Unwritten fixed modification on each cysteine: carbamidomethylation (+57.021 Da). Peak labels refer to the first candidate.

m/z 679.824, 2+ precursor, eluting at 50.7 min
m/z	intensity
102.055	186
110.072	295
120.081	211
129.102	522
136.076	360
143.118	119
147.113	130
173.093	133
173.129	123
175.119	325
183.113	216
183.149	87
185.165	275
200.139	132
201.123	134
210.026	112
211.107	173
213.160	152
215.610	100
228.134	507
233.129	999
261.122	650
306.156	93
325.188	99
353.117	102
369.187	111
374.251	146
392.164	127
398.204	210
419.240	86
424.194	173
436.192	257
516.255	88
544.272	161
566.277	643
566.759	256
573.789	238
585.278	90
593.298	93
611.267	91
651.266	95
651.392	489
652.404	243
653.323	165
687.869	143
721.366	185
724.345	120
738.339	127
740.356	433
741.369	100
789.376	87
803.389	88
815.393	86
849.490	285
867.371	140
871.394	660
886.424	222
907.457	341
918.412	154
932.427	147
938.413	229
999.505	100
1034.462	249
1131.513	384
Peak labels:
m/z 398.204: y3 +HIE
m/z 653.323: y6 +SPA
m/z 740.356: y7 +S
m/z 871.394: y8 +M
m/z 1034.462: y9 +Y
m/z 1131.513: y10 +P
m/z 228.134: b2 +IN
m/z 325.188: b3 +P
m/z 211.107: b2-17
m/z 200.139: a2
m/z 306.156: int. PAH
m/z 392.164: int. PYM
m/z 419.240: int. PAHI
m/z 102.055: immonium E
m/z 110.072: immonium H
m/z 136.076: immonium Y
Shortlist:
  INPYMSSPAHIE (confidence 99%)
Calculated mass: 1357.6336 Da
Explained intensity: 29%
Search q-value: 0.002
Neutral mass: 1357.633 Da
Peptide ends: one end was not made by the enzyme

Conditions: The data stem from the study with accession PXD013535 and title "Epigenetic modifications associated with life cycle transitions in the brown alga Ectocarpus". Organism(s): Ectocarpus siliculosus. The sample: strain: Ec32; material: histones from isolated nuclei; extract: acid-extracted histones, SDS-PAGE gel band, protease digest. For digestion, trypsin was used. The instrument in this experiment was Q Exactive HF-X; ions were fragmented by HCD.